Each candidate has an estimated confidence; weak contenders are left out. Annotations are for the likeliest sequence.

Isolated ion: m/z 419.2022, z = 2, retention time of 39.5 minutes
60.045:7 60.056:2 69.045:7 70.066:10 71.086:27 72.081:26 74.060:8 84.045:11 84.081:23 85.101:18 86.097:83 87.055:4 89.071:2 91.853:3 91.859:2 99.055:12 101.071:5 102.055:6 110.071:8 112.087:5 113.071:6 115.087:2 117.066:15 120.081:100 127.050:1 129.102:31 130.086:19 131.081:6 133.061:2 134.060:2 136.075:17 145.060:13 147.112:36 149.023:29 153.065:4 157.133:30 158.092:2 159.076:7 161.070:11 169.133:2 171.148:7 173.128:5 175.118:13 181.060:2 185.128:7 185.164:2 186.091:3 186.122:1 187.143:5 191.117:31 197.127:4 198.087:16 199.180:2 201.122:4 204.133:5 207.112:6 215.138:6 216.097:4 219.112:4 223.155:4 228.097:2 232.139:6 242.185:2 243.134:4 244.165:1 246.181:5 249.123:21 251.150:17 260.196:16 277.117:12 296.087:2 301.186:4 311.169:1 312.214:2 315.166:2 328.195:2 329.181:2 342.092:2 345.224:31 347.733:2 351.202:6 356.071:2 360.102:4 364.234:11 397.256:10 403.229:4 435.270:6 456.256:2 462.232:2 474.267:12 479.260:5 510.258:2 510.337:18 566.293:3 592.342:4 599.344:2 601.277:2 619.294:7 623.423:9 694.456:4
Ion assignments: 147.112 [y1], 260.196 [y2], 619.294 [y5], 219.112 [b2], 129.102 [y1-H2O], 130.086 [y1-NH3], 242.185 [y2-H2O], 601.277 [y5-H2O], 191.117 [a2], 342.092 [EDD-H2O internal], 360.102 [EDD internal], 84.045 [E-H2O immonium], 84.081 [K-NH3 immonium], 86.097 [L/I immonium], 102.055 [E immonium], 120.081 [F immonium]
Suggested sequence: AFEDDIK
Match probability: 65%
Alternative assignments: something unlisted [35%]

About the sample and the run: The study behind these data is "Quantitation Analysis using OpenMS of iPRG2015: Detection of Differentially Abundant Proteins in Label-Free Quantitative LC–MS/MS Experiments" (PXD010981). The sample is from Saccharomyces cerevisiae. Benchmark study testing how statistical analysis affects the detection of differentially abundant proteins in label-free LC-MS/MS. Four samples with a constant yeast tryptic digest background were spiked with six proteins at different known amounts, and each sample was analysed in three acquisitions. This project holds the OpenMS analysis exported to mzTab. Yeast tryptic digest (200 ng) spiked with six protein digests; reduced, iodoacetamide-alkylated, trypsin digested; 110 min C18 nanoLC gradient on Easy-nLC 1000; Q Exactive DDA top-10 HCD, profile mode. Proteins were cut into peptides with trypsin. How were the spectra acquired? On Q Exactive, using HCD.